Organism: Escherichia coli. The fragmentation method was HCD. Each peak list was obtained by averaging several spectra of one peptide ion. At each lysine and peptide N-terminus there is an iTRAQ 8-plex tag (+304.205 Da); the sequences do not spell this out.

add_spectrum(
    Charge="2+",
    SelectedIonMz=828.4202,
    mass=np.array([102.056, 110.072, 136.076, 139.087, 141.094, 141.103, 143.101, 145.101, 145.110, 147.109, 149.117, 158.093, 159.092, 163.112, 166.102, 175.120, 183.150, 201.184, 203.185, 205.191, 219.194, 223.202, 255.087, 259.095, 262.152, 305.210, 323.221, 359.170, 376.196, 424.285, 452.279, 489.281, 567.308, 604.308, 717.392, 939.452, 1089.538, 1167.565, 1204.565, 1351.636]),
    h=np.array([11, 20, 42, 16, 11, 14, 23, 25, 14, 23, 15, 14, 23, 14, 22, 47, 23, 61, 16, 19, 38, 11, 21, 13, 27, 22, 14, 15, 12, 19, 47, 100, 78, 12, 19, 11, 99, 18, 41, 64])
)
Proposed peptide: FN(deam)GWELDINSR
Estimated probability: 0.99
Formula: C67[13C]7H110N19[15N]O23
Monoisotopic mass: 1654.8258 Da
Order not shown by the fragments: G3-E5
Fragment ions: 175.12 (y1) | 262.15 (y2) | 376.20 (y3) | 489.28 (y4) | 604.31 (y5) | 717.39 (y6) | 1089.54 (y9) | 1204.57 (y10) | 452.28 (b1) | 567.31 (b2) | 939.45 (b5) | 1167.57 (b7) | 158.09 (y1-NH3) | 359.17 (y3-NH3) | 424.29 (a1) | 102.06 (imm E) | 159.09 (imm W) | 305.21 (whole tag)